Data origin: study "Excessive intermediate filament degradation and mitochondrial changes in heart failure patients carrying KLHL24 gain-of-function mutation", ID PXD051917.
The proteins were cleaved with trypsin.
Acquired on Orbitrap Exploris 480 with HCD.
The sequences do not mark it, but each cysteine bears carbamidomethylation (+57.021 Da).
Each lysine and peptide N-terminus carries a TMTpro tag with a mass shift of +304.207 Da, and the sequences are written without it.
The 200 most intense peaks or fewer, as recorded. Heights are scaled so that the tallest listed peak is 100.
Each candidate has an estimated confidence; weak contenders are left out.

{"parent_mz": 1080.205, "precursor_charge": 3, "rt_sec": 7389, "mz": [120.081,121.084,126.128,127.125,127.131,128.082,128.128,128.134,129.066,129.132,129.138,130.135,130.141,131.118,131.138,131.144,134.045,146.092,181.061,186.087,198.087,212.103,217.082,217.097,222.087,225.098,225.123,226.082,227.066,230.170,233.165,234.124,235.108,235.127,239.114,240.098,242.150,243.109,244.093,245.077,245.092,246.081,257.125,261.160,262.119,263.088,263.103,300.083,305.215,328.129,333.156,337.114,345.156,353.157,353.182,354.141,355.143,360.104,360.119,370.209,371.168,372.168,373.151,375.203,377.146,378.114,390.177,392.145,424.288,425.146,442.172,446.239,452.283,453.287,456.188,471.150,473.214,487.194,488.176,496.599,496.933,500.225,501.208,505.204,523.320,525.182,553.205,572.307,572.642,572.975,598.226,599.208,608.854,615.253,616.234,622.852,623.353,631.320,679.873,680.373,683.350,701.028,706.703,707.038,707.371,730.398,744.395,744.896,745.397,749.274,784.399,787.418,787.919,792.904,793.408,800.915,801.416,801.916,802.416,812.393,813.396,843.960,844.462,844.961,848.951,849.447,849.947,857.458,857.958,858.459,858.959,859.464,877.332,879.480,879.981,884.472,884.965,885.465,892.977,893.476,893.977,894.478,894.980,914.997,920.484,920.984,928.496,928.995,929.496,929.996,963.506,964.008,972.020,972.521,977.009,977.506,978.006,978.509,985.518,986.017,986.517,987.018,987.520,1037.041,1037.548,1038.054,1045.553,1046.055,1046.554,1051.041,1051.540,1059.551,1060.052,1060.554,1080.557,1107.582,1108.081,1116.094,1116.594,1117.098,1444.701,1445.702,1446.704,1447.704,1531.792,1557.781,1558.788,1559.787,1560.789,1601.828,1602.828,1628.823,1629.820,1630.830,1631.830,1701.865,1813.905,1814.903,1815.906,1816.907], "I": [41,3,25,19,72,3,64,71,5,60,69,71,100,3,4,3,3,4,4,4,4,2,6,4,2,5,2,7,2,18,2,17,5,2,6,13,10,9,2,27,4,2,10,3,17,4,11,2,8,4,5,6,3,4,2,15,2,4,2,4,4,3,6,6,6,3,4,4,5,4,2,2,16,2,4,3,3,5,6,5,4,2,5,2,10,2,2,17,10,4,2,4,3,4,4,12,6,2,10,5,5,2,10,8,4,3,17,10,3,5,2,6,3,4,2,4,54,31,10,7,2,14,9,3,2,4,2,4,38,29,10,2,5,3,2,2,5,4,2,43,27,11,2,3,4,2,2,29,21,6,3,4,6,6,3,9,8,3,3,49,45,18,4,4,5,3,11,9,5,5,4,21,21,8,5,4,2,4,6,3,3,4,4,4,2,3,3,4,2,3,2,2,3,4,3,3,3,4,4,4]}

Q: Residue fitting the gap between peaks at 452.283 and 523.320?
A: The separation is 71.037, consistent with alanine (A) at residue mass 71.037.

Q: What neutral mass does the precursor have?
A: Multiplying (m/z − 1.00728) by 3 gives a neutral mass of 3237.593 Da.

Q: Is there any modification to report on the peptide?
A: Modifications to report: none.

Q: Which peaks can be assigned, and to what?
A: 263.09 (y2 +ED) | 378.11 (y3 +D) | 525.18 (y4 +F) | 452.28 (b1 +F) | 523.32 (b2 +A) | 683.35 (b3 +C) | 812.39 (b4 +E) | 622.85 (b5 2+ +K) | 679.87 (b6 2+ +N) | 744.40 (b7 2+ +E) | 1601.83 (b8 +N) | 801.42 (b8 2+) | 857.96 (b9 2+ +L) | 893.48 (b10 2+ +A) | 929.00 (b11 2+ +A) | 986.02 (b12 2+ +N) | 1059.55 (b13 2+ +F) | 1116.09 (b14 2+ +L) | 245.08 (y2-H2O) | 360.10 (y3-H2O) | 749.27 (y6-H2O) | 877.33 (y7-H2O) | 792.90 (b8-NH3 2+) | 848.95 (b9-H2O 2+) | 849.45 (b9-NH3 2+) | 884.47 (b10-H2O 2+) | 884.97 (b10-NH3 2+) | 920.48 (b11-NH3 2+) | 977.01 (b12-H2O 2+) | 977.51 (b12-NH3 2+) | 1051.04 (b13-NH3 2+) | 1107.58 (b14-NH3 2+) | 424.29 (a1) | 784.40 (a4) | 186.09 (internal AN) | 226.08 (internal NE-H2O) | 233.17 (internal FL-CO) | 234.12 (internal NF-CO) | 235.11 (internal FD-CO) | 242.15 (internal LQ) | 243.11 (internal QN) | 244.09 (internal NE) | 257.13 (internal QQ) | 261.16 (internal FL) | 262.12 (internal NF) | 263.10 (internal FD) | 333.16 (internal ANF) | 370.21 (internal LQQ) | 371.17 (internal QQN) | 375.20 (internal NFL) | 377.15 (internal NFD) | 390.18 (internal QNF) | 392.15 (internal FDE) | 446.24 (internal ANFL) | 505.20 (internal QNFD) | 120.08 (F immonium) | 305.22 (intact tag) | 126.13 (reporter ion) | 127.13 (reporter ion) | 127.13 (reporter ion) | 128.13 (reporter ion) | 128.13 (reporter ion) | 129.13 (reporter ion) | 129.14 (reporter ion) | 130.14 (reporter ion) | 130.14 (reporter ion) | 131.14 (reporter ion) | 131.14 (reporter ion) | 121.08 (F immonium isotope) | 235.13 (internal NF-CO isotope) | 246.08 (y2-H2O isotope) | 453.29 (b1 isotope) | 623.35 (b5 2+ isotope) | 680.37 (b6 2+ isotope) | 744.90 (b7 2+ isotope) | 745.40 (b7 2+ 2nd isotope) | 793.41 (b8-NH3 2+ isotope) | 801.92 (b8 2+ isotope) | 802.42 (b8 2+ 2nd isotope) | 813.40 (b4 isotope) | 849.95 (b9-NH3 2+ isotope) | 858.46 (b9 2+ isotope) | 858.96 (b9 2+ 2nd isotope) | 859.46 (b9 2+ 3rd isotope) | 885.47 (b10-NH3 2+ isotope) | 893.98 (b10 2+ isotope) | 894.48 (b10 2+ 2nd isotope) | 894.98 (b10 2+ 3rd isotope) | 920.98 (b11-NH3 2+ isotope) | 929.50 (b11 2+ isotope) | 930.00 (b11 2+ 2nd isotope) | 978.01 (b12-NH3 2+ isotope) | 978.51 (b12-NH3 2+ 2nd isotope) | 986.52 (b12 2+ isotope) | 987.02 (b12 2+ 2nd isotope) | 987.52 (b12 2+ 3rd isotope) | 1051.54 (b13-NH3 2+ isotope) | 1060.05 (b13 2+ isotope) | 1060.55 (b13 2+ 2nd isotope) | 1108.08 (b14-NH3 2+ isotope) | 1116.59 (b14 2+ isotope) | 1117.10 (b14 2+ 2nd isotope) | 1602.83 (b8 isotope)

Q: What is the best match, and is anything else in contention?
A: FACEKNENLAANFLLQQNFDED (99%)

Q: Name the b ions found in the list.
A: b1, b2, b3, b4, b5, b6, b7, b8, b9, b10, b11, b12, b13 and b14.

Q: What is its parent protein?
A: UV excision repair protein RAD23 homolog B (RAD23B, P54727), residues 388 to 409.

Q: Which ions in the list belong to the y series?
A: y2, y3 and y4.

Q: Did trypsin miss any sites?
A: Uncut after K5; total 1.